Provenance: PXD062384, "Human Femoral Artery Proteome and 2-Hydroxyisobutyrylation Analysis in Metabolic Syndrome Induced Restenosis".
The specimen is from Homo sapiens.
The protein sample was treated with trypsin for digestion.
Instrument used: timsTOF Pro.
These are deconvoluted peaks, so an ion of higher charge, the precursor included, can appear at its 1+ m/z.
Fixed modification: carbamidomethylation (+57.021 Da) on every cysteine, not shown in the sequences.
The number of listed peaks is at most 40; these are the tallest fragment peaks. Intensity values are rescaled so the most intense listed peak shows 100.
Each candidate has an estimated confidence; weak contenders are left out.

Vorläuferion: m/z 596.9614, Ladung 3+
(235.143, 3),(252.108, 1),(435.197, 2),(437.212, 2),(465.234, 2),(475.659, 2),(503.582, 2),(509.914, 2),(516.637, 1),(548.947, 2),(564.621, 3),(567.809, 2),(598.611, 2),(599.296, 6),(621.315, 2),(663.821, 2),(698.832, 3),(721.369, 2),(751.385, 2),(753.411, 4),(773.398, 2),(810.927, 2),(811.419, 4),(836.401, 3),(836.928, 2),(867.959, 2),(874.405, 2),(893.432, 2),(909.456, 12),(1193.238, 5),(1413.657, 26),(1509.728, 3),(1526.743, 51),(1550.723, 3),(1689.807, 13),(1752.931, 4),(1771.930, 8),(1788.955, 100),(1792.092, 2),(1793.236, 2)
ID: VYLSECKTGNGKNYR, 99%
Modified residues: only the fixed ones
Chemical formula: C76H121N23O25S
Calculated monoisotopic mass: 1787.8625 Da
Error: -0.1 ppm
Intensity explained: 42%
Protein match: Plasminogen (PLG, P00747)
Residues: 98-112
Observed mass: 1787.862 Da
Assignments: a2 235.143; y3-NH3 435.197; y10++ 599.296; y11++ 663.821; y6 751.385; y14-H2O++ 836.401; y8 909.456; y12 1413.657; y13-NH3 1509.728; y13 1526.743; y14 1689.807